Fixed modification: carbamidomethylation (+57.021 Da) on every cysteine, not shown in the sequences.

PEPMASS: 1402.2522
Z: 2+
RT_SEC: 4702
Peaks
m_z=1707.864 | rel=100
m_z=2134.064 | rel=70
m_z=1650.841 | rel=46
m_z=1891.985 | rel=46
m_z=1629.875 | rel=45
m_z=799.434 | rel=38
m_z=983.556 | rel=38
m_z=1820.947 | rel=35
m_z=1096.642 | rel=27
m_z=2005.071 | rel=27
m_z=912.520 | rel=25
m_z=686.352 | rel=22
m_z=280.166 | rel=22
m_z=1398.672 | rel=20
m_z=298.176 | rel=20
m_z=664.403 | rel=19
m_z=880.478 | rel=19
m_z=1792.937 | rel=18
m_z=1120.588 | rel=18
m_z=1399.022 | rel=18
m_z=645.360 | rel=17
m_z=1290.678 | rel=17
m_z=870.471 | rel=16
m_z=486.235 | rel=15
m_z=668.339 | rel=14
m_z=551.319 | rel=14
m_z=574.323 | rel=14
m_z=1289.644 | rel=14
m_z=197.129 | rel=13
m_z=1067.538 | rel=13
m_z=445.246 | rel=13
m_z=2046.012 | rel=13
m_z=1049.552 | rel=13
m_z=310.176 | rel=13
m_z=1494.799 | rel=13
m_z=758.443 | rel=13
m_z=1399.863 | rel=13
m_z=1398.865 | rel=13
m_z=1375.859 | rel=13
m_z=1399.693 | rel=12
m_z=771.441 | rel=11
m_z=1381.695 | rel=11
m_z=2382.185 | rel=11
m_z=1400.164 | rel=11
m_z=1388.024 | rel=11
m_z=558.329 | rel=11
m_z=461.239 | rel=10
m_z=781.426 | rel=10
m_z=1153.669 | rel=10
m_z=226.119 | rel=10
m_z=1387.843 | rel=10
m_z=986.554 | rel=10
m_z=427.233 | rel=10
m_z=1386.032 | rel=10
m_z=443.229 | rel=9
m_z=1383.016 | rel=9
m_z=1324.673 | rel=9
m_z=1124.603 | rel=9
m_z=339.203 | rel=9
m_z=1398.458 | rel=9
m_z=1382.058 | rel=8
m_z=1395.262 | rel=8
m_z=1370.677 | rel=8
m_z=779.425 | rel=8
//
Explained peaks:
  226.119 int PQ
  310.176 y2
  339.203 b4
  461.239 int PYSI
  486.235 int PGAPY
  551.319 y5
  574.323 int PYSII
  645.360 int PYSIIA
  664.403 y6
  668.339 b7-18
  686.352 b7
  771.441 a8
  779.425 y7
  781.426 b8-18
  799.434 b8
  880.478 y8
  912.520 b9
  983.556 b10
  1096.642 b11
  1124.603 y10
  1153.669 b12
  1324.673 y12
  1650.841 y15
  1707.864 y16
  1792.937 b18-18
  1820.947 y17
  1891.985 y18
  2005.071 y19
Peptide: LPGAPYSIIALGPQTAEMITDLGAIYK, high, 99%
Mods: none
Formula: C129H207N29O38S
Calculated monoisotopic mass: 2802.4878 Da
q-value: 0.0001
From protein: Photosystem II assembly lipoprotein Ycf48 (ycf48, P73069)
Species: Synechocystis sp.
Observed mass: 2802.490 Da
Residues the ladder does not order: L1-A4, P5-S7, P13-T15, A16-E17, M18-I19, G23-I25, Y26-K27
Probably co-isolated: LIPVTFPEDYPLEAVAGEDVLFEIK, charge 2, m/z 1402.74; its peaks: y9 1049.552, y10 1120.588, y15 1629.875, y19 2134.064, y21 2382.185

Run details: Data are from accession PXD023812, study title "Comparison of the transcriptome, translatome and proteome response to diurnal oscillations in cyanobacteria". Taxon: Synechocystis sp. PCC 6803 substr. GT-I. The sample: strain: PCC 6803 substrain GT-I; material: cells; medium: BG-11; setting: turbidostat photobioreactor, artificial day-night light regime, 7% CO2. Proteins were proteolysed with trypsin. MS/MS on Q Exactive HF, fragmentation by HCD.